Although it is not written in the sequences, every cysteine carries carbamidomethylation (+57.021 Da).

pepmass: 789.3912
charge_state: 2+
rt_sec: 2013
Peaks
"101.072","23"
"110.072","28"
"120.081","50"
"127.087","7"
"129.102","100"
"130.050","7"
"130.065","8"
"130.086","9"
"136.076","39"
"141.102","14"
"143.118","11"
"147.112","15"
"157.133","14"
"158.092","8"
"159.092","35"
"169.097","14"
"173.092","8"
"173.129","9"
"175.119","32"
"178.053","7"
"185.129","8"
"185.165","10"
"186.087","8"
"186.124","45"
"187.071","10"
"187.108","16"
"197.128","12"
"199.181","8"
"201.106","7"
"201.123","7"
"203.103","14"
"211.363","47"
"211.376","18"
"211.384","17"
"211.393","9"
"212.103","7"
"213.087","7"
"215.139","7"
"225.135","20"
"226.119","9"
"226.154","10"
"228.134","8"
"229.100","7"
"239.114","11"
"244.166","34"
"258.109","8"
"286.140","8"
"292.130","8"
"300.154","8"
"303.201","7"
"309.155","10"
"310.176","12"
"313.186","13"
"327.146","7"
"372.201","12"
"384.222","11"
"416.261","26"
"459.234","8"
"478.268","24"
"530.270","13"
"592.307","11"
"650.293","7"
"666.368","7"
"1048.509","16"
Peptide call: GKWSAPMIDNPAYK, probability 99%
Modified residues: none
Precursor error: -1.9 ppm
Intensity explained: 35%
Peaks accounted for: y1 (147.112) | y2 (310.176) | y4 (478.268) | y5 (592.307) | y9 (1048.509) | b2 (186.124) | b3 (372.201) | b4 (459.234) | b5 (530.270) | y1-H2O (129.102) | y1-NH3 (130.086) | b2-NH3 (169.097) | immonium Y (136.076) | immonium W (159.092)

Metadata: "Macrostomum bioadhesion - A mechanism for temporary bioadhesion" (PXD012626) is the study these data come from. The sample was obtained from Macrostomum lignano. Recorded for this sample: strain: DV1. Proteolysis was carried out with trypsin. Fragmentation: HCD; instrument: Q Exactive.